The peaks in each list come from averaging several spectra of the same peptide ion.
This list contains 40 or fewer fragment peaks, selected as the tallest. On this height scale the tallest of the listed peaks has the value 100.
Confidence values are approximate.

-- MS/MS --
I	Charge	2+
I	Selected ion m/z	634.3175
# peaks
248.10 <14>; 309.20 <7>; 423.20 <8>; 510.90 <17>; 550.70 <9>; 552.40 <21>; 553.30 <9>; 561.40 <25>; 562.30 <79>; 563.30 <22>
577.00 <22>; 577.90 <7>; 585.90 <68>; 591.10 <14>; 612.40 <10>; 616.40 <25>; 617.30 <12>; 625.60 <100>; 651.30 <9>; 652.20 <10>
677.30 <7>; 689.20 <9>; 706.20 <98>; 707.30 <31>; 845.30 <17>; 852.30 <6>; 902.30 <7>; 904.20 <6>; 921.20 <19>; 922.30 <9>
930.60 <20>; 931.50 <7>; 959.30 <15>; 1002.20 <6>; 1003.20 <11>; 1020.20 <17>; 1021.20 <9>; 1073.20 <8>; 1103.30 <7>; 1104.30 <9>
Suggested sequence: PPNGGPADTNVTK - confident
Mods: none; Calculated mass: 1266.6204 Da; Bond coverage: 9 of 12; Protein: Phosphoglucomutase (pgm, P36938); Residues: 159-171; Protein's organism: Escherichia coli; Order taken from the database: P6-A7, T9-N10, T12-K13
Labelled peaks: 248.10 = y2 | 309.20 = b3 | 423.20 = b5 or y8 2+ | 562.30 = y5 | 563.30 = y5 isotope | 585.90 = y12 2+ | 591.10 = b7 | 625.60 = p-H2O 2+ | 677.30 = y6 | 689.20 = b8-NH3 | 706.20 = b8 | 707.30 = b8 isotope | 845.30 = y8 | 902.30 = y9 | 904.20 = b10-NH3 | 921.20 = b10 | 922.30 = b10 isotope | 959.30 = y10 | 1002.20 = b11-H2O | 1003.20 = b11-NH3 | 1020.20 = b11 | 1021.20 = b11 isotope | 1073.20 = y11 | 1103.30 = b12-H2O | 1104.30 = b12-NH3

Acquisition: Derived from Escherichia coli. Which fragmentation method? CID. MS2 resolution: low (0.5 m/z tolerance).